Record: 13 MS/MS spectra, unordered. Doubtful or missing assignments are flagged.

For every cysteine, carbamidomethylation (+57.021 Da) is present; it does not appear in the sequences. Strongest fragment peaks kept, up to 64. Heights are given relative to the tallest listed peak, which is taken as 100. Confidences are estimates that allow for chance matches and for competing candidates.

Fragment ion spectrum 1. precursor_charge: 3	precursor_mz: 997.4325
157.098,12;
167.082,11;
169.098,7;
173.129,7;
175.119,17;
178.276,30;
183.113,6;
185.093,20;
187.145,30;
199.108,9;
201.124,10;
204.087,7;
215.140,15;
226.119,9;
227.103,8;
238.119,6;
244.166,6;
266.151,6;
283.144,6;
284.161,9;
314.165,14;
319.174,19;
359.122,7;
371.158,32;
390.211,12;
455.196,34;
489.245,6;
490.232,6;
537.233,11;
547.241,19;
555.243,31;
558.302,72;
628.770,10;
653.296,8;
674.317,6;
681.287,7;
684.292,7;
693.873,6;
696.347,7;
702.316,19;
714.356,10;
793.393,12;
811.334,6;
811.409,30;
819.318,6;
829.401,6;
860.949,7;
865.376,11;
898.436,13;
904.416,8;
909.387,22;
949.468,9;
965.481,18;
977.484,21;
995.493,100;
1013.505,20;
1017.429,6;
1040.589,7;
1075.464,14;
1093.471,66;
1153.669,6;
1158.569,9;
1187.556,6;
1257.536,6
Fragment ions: none made
Suggested sequence: none found

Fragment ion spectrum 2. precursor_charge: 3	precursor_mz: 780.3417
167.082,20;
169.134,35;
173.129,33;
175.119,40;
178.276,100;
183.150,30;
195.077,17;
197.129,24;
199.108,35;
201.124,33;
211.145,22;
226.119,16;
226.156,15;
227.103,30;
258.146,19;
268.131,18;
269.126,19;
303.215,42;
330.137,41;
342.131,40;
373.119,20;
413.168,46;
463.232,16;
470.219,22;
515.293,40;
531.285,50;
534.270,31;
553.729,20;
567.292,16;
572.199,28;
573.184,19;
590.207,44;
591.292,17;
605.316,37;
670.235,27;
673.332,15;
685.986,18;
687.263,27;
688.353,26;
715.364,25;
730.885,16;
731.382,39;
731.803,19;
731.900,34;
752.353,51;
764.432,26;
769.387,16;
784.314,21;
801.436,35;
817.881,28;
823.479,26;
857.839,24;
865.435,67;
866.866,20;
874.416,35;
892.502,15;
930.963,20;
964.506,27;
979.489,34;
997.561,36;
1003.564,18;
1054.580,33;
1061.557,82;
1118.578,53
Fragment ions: none made
Suggested sequence: unknown

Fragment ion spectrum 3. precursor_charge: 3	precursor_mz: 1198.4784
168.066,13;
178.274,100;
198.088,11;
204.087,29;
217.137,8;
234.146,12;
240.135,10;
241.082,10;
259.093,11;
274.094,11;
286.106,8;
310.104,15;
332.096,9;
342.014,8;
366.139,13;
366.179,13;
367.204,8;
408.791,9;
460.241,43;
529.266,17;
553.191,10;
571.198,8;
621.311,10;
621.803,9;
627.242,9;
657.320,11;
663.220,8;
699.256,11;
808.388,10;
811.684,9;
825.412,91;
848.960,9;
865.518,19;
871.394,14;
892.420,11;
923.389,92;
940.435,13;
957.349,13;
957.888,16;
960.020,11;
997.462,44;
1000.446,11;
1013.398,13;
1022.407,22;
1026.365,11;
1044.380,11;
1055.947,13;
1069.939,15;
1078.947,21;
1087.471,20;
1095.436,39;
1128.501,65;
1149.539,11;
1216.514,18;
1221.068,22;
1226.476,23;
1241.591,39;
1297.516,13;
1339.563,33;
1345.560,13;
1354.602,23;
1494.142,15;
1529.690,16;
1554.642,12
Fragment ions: y2 +SK (234.15) | y4 +PE (460.24) | y5 +S[+79.9663] (627.24) | y8 +PAQ (923.39) | y10 +GD (1095.44) | y11 +M (1226.48) | y12 +I (1339.56) | y5-H3PO4 (529.27) | y6-H3PO4 (657.32) | y8-H3PO4 (825.41) | y9-H3PO4 (940.44) | y10-H3PO4 (997.46) | y11-H3PO4 (1128.50) | y12-H3PO4 (1241.59) | y23-H3PO4++ (1221.07) | b7-H3PO4 (699.26) | b9-H3PO4 (957.35) | b10-H3PO4 (1044.38) | b14-H3PO4 (1554.64) | b18-H3PO4++ (957.89) | b19-H3PO4++ (1022.41) | b20-H3PO4++ (1078.95) | internal EE-H2O (241.08) | internal EE (259.09)
Suggested sequence: GAES[+79.9663]ENEEESPRQESSGEEIIMGDPAQS[+79.9663]PESK [probable]; else GAESENEEES[+79.9663]PRQESSGEEIIMGDPAQS[+79.9663]PESK [unlikely]
Localization is not certain.

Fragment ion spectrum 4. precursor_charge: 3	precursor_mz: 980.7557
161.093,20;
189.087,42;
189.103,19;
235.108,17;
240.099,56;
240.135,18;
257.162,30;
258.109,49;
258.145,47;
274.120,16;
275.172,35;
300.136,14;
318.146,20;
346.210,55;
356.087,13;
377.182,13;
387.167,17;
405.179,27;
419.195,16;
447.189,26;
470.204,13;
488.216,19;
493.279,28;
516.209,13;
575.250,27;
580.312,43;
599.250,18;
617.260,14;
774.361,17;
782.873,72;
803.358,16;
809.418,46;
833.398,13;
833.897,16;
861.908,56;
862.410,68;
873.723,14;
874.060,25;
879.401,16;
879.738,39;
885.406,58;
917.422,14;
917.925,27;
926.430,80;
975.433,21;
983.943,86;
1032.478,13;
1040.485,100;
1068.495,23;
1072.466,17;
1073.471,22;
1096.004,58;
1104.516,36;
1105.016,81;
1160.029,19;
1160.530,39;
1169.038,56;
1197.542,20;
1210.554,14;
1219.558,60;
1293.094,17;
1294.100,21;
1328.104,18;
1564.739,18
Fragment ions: y2 +QK (275.17) | y3 +A (346.21) | y4 +F (493.28) | y5 +S (580.31) | y7 +TQ (809.42) | y10 +SGD (1068.50) | y11 +E (1197.54) | y14 +PNR (1564.74) | y14++ (782.87) | y15++ +T (833.40) | y16++ +G (861.91) | y17++ +E (926.43) | y18++ +D (983.94) | y19++ +L (1040.49) | y20++ +Q (1104.52) | y21++ +E (1169.04) | y22++ +T (1219.56) | y23++ +F (1293.09) | y23+++ (862.41) | b2 +TS (189.09) | b3 +S[+79.9663] (356.09) | y2-H2O (257.16) | y2-NH3 (258.15) | y14-NH3++ (774.36) | y17-H2O++ (917.42) | y17-NH3++ (917.93) | y18-NH3++ (975.43) | y20-NH3++ (1096.00) | y21-H2O++ (1160.03) | y21-NH3++ (1160.53) | y22-H2O++ (1210.55) | b3-H3PO4 (258.11) | b4-H3PO4 (405.18) | a2 (161.09) | internal SF (235.11) | y15++ M+1 (833.90) | y20++ M+1 (1105.02)
Suggested sequence: TSS[+79.9663]FTEQLDEGTPNRESGDTQSFAQK [possible]; else TS[+79.9663]SFTEQLDEGTPNRESGDTQSFAQK [unlikely]; else T[+79.9663]SSFTEQLDEGTPNRESGDTQSFAQK [unlikely]
Localization is not certain.

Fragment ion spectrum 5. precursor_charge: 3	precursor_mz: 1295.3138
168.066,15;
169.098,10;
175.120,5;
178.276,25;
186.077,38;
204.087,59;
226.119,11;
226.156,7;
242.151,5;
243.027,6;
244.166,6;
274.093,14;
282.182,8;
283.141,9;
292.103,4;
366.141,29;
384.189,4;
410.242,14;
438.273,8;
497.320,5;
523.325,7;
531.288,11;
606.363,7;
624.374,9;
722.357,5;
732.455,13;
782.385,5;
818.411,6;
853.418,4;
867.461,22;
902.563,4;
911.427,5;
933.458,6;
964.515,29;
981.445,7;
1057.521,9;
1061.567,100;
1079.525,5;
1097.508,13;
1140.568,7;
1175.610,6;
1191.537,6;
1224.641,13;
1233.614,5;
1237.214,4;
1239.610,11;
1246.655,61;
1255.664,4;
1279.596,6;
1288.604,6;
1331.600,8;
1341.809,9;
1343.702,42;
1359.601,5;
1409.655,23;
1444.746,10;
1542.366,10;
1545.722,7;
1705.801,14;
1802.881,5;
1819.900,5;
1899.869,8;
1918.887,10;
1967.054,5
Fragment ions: none made
Suggested sequence: no confident match

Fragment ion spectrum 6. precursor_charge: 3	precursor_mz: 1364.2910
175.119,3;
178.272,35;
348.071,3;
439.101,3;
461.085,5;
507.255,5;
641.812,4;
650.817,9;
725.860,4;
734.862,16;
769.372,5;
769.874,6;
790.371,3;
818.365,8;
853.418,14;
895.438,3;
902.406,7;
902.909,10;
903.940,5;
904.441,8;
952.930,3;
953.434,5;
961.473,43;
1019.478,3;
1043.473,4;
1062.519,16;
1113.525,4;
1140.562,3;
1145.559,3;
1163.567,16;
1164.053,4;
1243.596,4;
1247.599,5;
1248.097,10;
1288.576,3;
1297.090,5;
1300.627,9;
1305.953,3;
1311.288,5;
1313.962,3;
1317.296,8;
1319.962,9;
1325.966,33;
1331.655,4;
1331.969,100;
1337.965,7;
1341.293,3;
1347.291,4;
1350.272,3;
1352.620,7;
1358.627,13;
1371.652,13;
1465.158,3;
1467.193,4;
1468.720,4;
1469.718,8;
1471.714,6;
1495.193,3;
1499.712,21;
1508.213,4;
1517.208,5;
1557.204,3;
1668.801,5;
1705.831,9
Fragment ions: none made
Suggested sequence: no confident match

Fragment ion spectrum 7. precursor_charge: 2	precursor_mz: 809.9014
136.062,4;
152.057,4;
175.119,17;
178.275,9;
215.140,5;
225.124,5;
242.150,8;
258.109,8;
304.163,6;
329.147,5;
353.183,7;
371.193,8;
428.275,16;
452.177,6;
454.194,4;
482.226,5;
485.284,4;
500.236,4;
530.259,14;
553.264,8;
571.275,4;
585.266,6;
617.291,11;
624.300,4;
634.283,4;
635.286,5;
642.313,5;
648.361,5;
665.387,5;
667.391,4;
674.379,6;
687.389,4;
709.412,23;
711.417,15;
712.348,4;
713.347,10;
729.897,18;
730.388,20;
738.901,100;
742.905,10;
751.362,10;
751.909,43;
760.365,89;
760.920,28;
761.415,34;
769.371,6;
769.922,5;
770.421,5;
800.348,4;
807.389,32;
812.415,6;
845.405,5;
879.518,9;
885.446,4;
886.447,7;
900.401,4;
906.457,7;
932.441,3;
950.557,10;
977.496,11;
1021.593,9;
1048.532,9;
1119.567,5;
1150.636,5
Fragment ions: y1 +R (175.12) | y3 +PR (428.28) | y6 +PTT[+79.9663] (807.39) | y7 +V (906.46) | y8 +A (977.50) | y9 +A (1048.53) | y10 +A (1119.57) | b3 +ELQ (371.19) | b4 +E (500.24) | b5 +A (571.28) | b6 +A (642.31) | b7 +A (713.35) | b8 +V (812.42) | y6-H3PO4 (709.41) | y8-H3PO4 (879.52) | y9-H3PO4 (950.56) | y10-H3PO4 (1021.59) | y11-H3PO4 (1150.64) | b2-H2O (225.12) | b3-H2O (353.18) | b4-H2O (482.23) | b5-H2O (553.26) | b6-H2O (624.30) | a2 (215.14) | precursor-H3PO4++ (760.92) | internal AAV (242.15) | internal QEA (329.15) | precursor-H3PO4++ M+1 (761.42)
Suggested sequence: ELQEAAAVPTT[+79.9663]PRR [probable]; else ELQEAAAVPT[+79.9663]TPRR [unlikely]
Localization is not certain.

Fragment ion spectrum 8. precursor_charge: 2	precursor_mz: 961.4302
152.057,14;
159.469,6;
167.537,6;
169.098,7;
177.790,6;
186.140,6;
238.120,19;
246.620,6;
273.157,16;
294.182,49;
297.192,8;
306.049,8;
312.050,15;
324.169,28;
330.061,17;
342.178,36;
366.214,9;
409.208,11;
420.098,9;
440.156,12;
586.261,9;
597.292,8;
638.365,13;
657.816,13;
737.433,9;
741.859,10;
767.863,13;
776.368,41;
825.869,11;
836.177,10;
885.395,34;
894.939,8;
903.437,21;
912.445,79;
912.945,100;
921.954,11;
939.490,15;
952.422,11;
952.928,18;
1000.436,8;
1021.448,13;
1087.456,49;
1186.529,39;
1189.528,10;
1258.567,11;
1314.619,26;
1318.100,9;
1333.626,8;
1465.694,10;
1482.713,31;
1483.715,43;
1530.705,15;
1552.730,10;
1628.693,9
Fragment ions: y2 +FK (294.18) | y3 +D (409.21) | y5 +ST (597.29) | y9 (885.40) | y10 +D (1000.44) | y11 +S (1087.46) | y12 +V (1186.53) | y13 +K (1314.62) | y13++ (657.82) | y15 +PA (1482.71) | y15++ (741.86) | b3 +GSK (273.16) | b4 +S[+79.9663] (440.16) | b17 (1628.69) | y15-NH3 (1465.69) | y16-H3PO4++ (776.37) | b4-H3PO4 (342.18) | b7-H3PO4 (638.37) | b8-H3PO4 (737.43) | b10-H3PO4 (939.49) | b17-H3PO4 (1530.71) | precursor-H3PO4++ (912.45) | precursor-H2O++ (952.42) | precursor-NH3++ (952.93) | internal PA (169.10) | internal PAK (297.19) | precursor-H3PO4++ M+1 (912.95) | y15 M+1 (1483.72)
Suggested sequence: GSKS[+79.9663]PAKVSDGGSSSTDFK [confident]

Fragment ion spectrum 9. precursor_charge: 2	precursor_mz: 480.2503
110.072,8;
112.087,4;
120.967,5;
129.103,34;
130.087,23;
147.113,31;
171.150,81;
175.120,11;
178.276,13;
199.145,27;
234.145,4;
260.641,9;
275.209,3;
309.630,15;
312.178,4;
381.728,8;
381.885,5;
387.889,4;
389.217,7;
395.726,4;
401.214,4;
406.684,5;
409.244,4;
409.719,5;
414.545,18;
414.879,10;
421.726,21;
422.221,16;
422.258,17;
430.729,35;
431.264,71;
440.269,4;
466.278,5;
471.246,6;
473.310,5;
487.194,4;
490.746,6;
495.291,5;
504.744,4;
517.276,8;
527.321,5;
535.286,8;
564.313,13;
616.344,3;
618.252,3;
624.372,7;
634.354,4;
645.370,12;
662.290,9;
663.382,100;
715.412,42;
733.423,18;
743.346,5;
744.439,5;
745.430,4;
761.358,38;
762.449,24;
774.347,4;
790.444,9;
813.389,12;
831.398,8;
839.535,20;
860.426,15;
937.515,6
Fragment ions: none made
Suggested sequence: no confident match

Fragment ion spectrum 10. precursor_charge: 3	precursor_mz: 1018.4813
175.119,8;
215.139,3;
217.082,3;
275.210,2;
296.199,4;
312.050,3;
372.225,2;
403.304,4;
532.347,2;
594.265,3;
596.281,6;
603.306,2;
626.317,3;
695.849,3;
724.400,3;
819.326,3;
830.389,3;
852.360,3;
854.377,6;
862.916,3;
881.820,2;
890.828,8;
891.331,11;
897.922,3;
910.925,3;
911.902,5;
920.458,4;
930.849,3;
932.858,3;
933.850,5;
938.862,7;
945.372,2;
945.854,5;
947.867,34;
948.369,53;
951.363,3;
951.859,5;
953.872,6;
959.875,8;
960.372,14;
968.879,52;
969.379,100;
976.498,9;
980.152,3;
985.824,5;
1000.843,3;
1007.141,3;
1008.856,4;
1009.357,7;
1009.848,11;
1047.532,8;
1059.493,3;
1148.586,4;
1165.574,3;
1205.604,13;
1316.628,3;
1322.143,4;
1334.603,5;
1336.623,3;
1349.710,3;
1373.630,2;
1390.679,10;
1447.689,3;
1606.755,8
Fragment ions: none made
Suggested sequence: unknown

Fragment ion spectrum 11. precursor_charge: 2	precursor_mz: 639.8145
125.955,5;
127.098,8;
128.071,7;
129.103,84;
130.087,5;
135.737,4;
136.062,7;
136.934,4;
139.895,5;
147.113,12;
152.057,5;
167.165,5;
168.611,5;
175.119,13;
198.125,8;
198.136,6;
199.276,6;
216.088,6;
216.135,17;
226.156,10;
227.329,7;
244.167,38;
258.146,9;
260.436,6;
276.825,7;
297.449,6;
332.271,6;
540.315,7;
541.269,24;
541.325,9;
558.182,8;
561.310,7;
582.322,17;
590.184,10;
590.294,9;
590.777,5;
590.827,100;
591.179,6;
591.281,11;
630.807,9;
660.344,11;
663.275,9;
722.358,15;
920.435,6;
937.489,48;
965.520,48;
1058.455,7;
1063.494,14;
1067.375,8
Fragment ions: none made
Suggested sequence: no reliable match

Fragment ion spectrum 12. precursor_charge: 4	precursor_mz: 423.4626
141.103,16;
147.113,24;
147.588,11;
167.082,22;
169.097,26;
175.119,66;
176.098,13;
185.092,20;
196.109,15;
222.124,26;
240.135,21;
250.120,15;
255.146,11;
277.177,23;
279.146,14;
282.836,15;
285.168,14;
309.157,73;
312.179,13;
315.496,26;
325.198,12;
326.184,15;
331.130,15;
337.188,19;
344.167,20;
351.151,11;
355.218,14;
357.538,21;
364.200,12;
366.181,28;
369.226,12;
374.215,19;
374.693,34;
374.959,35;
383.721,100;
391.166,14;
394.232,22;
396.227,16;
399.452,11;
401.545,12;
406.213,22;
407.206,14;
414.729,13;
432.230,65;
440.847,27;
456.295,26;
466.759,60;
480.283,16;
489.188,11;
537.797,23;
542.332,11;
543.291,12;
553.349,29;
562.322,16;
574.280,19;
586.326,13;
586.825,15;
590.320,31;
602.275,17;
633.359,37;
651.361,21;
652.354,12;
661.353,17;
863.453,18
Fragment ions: y1 +R (175.12) | y7++ (383.72) | y9+++ +PS[+79.9663] (344.17) | b2++ +RH (147.59) | b3++ +G (176.10) | b6 +APA (590.32) | b7 +A (661.35) | y6-NH3 (652.35) | y6-H2O++ (326.18) | y9-H3PO4++ (466.76) | y11-H3PO4++ (537.80) | y12-H3PO4++ (586.33) | a6 (562.32) | a7 (633.36) | internal APA (240.14) | internal PAAP (337.19) | y12-H3PO4++ M+1 (586.83)
Suggested sequence: RHGAPAAPS[+79.9663]PPPRGSR [confident]

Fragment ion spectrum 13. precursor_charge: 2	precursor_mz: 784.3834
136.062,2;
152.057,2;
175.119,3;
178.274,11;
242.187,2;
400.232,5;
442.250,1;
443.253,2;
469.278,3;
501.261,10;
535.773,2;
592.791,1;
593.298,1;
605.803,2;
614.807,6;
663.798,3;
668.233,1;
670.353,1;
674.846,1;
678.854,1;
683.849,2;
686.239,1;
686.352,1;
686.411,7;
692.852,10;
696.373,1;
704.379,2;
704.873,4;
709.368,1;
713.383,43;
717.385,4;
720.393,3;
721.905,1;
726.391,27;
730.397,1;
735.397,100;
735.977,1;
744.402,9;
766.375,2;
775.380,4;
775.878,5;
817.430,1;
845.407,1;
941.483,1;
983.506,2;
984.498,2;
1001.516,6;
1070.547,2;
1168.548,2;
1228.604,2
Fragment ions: y1 +R (175.12) | y3 +PQ (400.23) | y6 +SSR (730.40) | y7 +S (817.43) | y9 +PS (1001.52) | y9++ (501.26) | y12++ +GTS[+79.9663] (663.80) | b2 +LK (242.19) | b11 (1168.55) | y9-H2O (983.51) | y9-NH3 (984.50) | y12-H3PO4 (1228.60) | y12-H3PO4++ (614.81) | y13-H3PO4++ (678.85) | b5-H3PO4 (469.28) | precursor-H3PO4++ (735.40) | precursor-H2O++ (775.38) | precursor-NH3++ (775.88)
Suggested sequence: LKGTS[+79.9663]PSSSSRPQR [confident]

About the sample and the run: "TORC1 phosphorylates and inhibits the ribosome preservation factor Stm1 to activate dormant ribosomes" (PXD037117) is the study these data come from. Organisms in this study: Saccharomyces cerevisiae and Homo sapiens. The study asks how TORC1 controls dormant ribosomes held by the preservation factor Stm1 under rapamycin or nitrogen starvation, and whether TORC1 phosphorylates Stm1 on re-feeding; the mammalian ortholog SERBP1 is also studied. Run on Orbitrap Fusion Lumos.